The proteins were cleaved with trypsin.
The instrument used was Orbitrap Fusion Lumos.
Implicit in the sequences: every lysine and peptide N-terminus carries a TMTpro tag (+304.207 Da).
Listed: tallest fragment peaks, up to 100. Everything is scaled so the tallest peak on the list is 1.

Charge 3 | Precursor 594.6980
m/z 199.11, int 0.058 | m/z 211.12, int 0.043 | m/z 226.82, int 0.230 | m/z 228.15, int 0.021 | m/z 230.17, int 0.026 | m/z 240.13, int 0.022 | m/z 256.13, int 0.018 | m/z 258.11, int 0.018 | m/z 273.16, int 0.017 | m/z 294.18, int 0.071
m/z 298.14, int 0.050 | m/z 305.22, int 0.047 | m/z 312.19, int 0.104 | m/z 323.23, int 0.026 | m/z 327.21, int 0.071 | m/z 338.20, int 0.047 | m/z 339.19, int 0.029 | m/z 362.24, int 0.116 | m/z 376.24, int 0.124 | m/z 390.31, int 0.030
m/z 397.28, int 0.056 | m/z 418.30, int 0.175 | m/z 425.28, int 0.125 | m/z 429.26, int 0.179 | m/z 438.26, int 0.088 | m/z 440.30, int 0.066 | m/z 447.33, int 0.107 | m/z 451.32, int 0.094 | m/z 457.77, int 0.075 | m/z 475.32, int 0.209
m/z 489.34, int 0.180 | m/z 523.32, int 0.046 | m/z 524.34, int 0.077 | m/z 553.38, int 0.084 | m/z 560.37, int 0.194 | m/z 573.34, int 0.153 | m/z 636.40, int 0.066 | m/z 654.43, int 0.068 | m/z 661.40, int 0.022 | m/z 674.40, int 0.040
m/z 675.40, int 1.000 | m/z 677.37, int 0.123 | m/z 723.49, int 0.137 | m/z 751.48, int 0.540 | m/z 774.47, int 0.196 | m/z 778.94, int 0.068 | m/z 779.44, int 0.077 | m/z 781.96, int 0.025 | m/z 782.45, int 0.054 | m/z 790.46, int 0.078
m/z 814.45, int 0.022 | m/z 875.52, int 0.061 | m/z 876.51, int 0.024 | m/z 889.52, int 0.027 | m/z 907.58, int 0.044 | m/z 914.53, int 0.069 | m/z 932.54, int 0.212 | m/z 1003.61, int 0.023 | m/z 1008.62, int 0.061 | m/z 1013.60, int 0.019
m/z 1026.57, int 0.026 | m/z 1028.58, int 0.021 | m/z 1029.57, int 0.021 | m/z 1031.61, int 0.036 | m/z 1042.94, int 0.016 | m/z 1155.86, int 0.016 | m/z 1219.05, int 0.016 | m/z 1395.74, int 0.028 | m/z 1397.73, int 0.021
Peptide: no confident match